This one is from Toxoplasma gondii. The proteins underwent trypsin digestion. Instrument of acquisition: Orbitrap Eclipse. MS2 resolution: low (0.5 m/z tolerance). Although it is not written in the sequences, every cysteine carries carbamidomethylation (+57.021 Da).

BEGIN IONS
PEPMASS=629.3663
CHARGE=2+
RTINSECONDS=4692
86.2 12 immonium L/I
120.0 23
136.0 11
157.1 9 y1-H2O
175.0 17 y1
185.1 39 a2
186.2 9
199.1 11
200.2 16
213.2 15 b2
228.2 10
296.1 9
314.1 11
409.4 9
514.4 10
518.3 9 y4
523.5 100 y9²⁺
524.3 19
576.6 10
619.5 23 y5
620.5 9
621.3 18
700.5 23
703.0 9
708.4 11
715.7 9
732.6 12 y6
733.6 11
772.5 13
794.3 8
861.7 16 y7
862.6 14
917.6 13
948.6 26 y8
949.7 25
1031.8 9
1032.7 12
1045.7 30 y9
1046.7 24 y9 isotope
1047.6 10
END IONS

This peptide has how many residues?
Peptide length = 11 residues.

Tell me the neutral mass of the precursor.
Take the m/z, subtract 1.00728, multiply what remains by 2, and you get 1256.718 Da.

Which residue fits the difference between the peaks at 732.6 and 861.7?
It works out to 129.1, which fits glutamate (E) (residue mass 129.0).

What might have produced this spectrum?
VLPSEITMLVR
Confidence: 0.99

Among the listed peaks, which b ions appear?
b2.

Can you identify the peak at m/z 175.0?
The signal at m/z 175.0 corresponds to y1, namely the last residue (R), charge 1+.